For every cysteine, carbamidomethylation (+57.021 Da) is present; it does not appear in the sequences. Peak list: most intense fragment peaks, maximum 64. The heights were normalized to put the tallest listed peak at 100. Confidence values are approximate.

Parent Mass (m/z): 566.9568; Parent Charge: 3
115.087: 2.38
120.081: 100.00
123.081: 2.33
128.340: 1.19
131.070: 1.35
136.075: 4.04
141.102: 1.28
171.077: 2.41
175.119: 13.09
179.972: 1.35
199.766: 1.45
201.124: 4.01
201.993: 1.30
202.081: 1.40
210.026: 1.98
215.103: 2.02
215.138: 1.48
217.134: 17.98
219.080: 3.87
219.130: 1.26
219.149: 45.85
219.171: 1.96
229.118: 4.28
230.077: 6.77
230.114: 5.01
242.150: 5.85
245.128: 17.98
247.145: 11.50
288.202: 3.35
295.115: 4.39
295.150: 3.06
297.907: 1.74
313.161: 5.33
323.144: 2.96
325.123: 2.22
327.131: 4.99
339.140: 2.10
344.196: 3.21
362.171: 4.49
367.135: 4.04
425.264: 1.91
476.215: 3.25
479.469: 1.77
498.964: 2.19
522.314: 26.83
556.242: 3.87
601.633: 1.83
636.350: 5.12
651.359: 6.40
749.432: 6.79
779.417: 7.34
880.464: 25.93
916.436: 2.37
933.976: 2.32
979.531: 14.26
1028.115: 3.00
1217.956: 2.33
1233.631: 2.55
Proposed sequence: FVDNPFVTQEPHIR (99%)
Mods: none
Chemical formula: C78H115N21O22
Theoretical neutral mass: 1697.8526 Da
Precursor error: -2.3 ppm
Intensity explained: 78%
Backbone bonds with an ion: 11 of 13
Protein match: Diguanylate cyclase with GAF sensor (Synpcc7942_1643, Q31MP6)
Taxon: Synechococcus elongatus
Neutral mass: 1697.849 Da
Order not fixed by the main ion series: F1-V2, P5-F6
Identified fragments: 120.081 = imm(F), 175.119 = y(1), 201.124 = internal-VT, 202.081 = internal-DN-CO, 215.103 = internal-VD, 217.134 = internal-PF-CO, 219.149 = a(2), 230.077 = internal-DN, 230.114 = internal-TQ, 245.128 = internal-PF, 247.145 = b(2), 288.202 = y(2), 327.131 = internal-DNP, 344.196 = internal-PFV, 362.171 = b(3), 425.264 = y(3), 476.215 = b(4), 522.314 = y(4), 556.242 = b(5)-NH3, 651.359 = y(5), 779.417 = y(6), 880.464 = y(7), 979.531 = y(8)

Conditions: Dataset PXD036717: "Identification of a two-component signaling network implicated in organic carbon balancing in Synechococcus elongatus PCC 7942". The sample was prepared from Synechococcus elongatus PCC 7942 = FACHB-805. The study looks for two-component signaling proteins in Synechococcus elongatus PCC 7942 that may sense sugar or energy status, using a strain engineered to export sucrose (CscB-SPS). Proximity labeling with APEX2 fused to RpaA, CikB, ManS or NblS mapped the protein interactors of each factor against the parent strain without the fusion. The runs here are combined search outputs for each bait-versus-control comparison. Sample details: strain: PCC 7942; material: cells; genotype: sucrose export strain (CscB-SPS); extract: streptavidin-enriched biotinylated proteins; comparison: RpaA-APEX2 bait versus parent strain without fusion. Peptides were produced with trypsin as the protease. The instrument used was Q Exactive. Processing: isotope clusters collapsed and converted to charge 1; other peaks left as measured.